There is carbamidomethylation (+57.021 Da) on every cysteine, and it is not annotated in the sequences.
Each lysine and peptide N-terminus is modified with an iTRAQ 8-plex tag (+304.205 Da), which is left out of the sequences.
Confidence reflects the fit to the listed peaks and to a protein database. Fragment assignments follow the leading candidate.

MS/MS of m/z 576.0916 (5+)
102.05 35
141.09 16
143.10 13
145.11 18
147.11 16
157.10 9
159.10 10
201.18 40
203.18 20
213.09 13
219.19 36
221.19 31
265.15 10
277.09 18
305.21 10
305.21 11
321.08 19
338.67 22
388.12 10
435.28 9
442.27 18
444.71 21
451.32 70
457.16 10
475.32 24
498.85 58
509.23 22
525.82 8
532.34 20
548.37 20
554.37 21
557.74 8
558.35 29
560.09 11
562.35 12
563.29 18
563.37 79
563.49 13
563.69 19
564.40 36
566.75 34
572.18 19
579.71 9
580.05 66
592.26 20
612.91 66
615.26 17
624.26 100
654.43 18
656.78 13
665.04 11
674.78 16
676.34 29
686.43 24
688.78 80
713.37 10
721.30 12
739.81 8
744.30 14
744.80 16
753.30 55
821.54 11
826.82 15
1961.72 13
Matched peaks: 451.32 y(1) +K; 564.40 y(2) +L; 498.85 y(3)²⁺ +K; 563.37 y(4)²⁺ +E; 612.91 y(5)²⁺ +V; 686.43 y(6)²⁺ +M[Oxidation]; 442.27 b(1) +H; 265.15 b(2)²⁺ +S; 676.34 b(3) +M[Oxidation]; 338.67 b(3)²⁺; 444.71 b(5)²⁺ +PD; 509.23 b(6)²⁺ +E; 566.75 b(7)²⁺ +D; 624.26 b(8)²⁺ +D; 688.78 b(9)²⁺ +E; 753.30 b(10)²⁺ +E; 826.82 b(11)²⁺ +M[Oxidation]; 554.37 y(4)-H2O²⁺; 654.43 y(6)-CH4SO²⁺; 557.74 b(7)-H2O²⁺; 615.26 b(8)-H2O²⁺; 744.30 b(10)-H2O²⁺; 563.29 p-CH4SO⁵⁺; 213.09 internal PD; 277.09 internal EM[Oxidation]; 457.16 internal PDED; 562.35 internal EK; 572.18 internal PDEDD; 102.05 imm E; 305.21 intact tag; 563.49 p-CH4SO⁵⁺ isotope; 563.69 p-CH4SO⁵⁺ 2nd isotope; 744.80 b(10)-H2O²⁺ isotope
Sequences that fit:
- HSM[Oxidation]PDEDDEEM[Oxidation]VEKLK: almost certain
Modified residues: oxidation on M3 and oxidation on M11
Monoisotopic mass: 2875.4348 Da
Error: -4.6 ppm
Explained intensity: 64%
Precursor neutral mass: 2875.422 Da
Residues the ladder does not order: P4-D5

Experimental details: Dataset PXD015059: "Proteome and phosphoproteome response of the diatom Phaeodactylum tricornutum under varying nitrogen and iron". The sample was sourced from Phaeodactylum tricornutum. What were the spectra measured on? LTQ Orbitrap Velos.